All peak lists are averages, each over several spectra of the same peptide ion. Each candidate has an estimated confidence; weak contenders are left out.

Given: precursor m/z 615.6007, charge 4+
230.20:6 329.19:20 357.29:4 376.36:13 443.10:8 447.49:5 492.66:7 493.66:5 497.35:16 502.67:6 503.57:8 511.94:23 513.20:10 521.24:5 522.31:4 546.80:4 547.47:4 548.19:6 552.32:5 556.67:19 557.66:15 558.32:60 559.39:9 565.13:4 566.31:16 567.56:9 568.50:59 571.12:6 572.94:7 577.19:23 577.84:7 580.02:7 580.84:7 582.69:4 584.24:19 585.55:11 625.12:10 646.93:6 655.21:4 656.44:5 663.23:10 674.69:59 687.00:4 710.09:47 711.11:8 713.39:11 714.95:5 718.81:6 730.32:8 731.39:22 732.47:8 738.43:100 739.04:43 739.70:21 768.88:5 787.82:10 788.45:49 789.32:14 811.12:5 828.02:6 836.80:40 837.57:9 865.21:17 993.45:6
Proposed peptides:
- (+229.16)-VPASFGPVGAVLLENEHHK(+229.16) | secure, 99%
Modifications: a TMT 6/10/11-plex tag on the N-terminus and a TMT 6/10/11-plex tag on K19; Molecular formula: C107[13C]8H181N27[15N]2O30; Monoisotopic mass: 2458.3738 Da; Share of listed intensity explained: 69%
Interpreted peaks:
376.36  y1
513.20  y2
511.94  y6++
568.50  y7++
625.12  y8++
674.69  y9++
710.09  y10++
738.43  y11++
787.82  y12++
836.80  y13++
558.32  y13+++
865.21  y14++
577.19  y14+++
329.19  b1
497.35  b3
584.24  b4
731.39  b5
788.45  b6
521.24  b9++
556.67  b10++
663.23  b12++
566.31  b4-H2O
713.39  b5-H2O
732.47  b5 isotope
789.32  b6 isotope

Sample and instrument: The sample comes from Zea mays. Frag. method: CID. Fragment masses are of low resolution, good to about 0.5 m/z.